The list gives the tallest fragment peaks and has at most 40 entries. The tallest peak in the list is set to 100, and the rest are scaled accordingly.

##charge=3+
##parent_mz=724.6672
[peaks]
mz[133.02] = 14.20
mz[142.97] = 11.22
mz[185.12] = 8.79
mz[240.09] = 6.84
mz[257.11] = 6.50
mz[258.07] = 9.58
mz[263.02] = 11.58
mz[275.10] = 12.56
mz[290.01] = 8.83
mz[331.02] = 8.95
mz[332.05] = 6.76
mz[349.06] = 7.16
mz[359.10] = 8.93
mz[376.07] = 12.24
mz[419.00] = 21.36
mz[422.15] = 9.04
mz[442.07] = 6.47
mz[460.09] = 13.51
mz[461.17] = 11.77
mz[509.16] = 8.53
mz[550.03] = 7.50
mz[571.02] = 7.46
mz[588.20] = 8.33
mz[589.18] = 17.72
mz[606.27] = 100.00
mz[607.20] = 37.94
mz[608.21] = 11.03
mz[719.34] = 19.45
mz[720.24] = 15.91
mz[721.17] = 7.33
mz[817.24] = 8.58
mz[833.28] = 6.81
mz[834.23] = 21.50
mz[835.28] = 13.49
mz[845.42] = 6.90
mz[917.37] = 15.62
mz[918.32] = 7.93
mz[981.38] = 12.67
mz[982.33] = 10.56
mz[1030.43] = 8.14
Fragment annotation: 142.97 -> a2+, 257.11 -> y2-H2O+, 258.07 -> y2-NH3+, 275.10 -> y2+, 331.02 -> b3+, 422.15 -> y3+, 442.07 -> b4-H2O+, 460.09 -> b4+, 509.16 -> y4+, 571.02 -> b5-H2O+, 588.20 -> y5-H2O+, 589.18 -> b5+, 606.27 -> y5+, 607.20 -> y5+ isotope, 719.34 -> y6+, 817.24 -> y7-NH3+, 833.28 -> b7+, 834.23 -> y7+, 835.28 -> y7+ isotope, 981.38 -> y8+
Possible identities:
- GLC(cam)EEMLNMLM(ox)DIPSFQK, probability 90%
- GLC(cam)EEMLNM(ox)LMDIPSFQK, probability 5%
Modified residues: carbamidomethylation on C3 and oxidation on M11
Formula: C92H150N22O30S4
Theoretical neutral mass: 2170.9771 Da
Precursor error: +1.2 ppm
Matched intensity: 62%
Bond coverage: 11 of 17
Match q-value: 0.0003
Measured neutral mass: 2170.980 Da
Stretches of unproven order: G1-C3, M6-L7, N8-L10, Q17-K18

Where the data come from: The sample originates from Trichodesmium erythraeum IMS101. Experimental condition: strain: IMS101. Proteins were digested with trypsin. The measurements were made on Orbitrap Fusion. Fragment tolerance: 0.5 m/z.